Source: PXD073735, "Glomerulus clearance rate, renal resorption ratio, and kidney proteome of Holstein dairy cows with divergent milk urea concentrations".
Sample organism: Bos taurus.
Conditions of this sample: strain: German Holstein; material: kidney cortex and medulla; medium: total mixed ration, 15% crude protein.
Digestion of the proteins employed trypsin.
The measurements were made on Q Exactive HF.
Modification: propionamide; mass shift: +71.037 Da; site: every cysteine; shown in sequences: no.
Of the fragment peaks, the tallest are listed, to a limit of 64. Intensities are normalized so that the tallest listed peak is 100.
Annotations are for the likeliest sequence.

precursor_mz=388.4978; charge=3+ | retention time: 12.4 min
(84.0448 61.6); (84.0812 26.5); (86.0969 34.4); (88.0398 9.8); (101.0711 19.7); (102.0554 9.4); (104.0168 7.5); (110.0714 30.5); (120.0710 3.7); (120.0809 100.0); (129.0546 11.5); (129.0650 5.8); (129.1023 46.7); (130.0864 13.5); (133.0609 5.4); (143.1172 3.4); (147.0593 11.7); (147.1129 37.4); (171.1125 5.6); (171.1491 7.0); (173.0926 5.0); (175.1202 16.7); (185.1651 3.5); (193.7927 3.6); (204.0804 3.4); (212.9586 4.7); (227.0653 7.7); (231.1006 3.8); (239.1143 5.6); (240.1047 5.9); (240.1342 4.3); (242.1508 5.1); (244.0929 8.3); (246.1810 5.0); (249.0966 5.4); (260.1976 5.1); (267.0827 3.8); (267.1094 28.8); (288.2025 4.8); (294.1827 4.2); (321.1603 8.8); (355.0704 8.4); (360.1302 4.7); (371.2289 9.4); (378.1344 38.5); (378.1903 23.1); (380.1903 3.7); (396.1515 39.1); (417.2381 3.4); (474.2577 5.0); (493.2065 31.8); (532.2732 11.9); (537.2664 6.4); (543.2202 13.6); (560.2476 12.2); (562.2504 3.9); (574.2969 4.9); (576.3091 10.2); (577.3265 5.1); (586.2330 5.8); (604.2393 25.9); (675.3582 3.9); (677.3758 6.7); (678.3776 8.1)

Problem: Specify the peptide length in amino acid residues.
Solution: Residues: 9.

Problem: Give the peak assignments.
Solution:
  84.0448 immonium E-H2O
  84.0812 immonium K-NH3
  88.0398 immonium D
  101.0711 immonium Q
  102.0554 immonium E
  110.0714 immonium H
  120.0809 immonium F
  129.1023 y1-H2O
  130.0864 y1-NH3
  147.1129 y1
  239.1143 a2
  244.0929 internal QD
  249.0966 b2-H2O
  267.1094 b2
  321.1603 y2
  396.1515 b3
  493.2065 y4
  543.2202 b4
  604.2393 y5-NH3

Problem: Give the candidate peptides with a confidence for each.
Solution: HEEFQDGCK (prob. 0.99)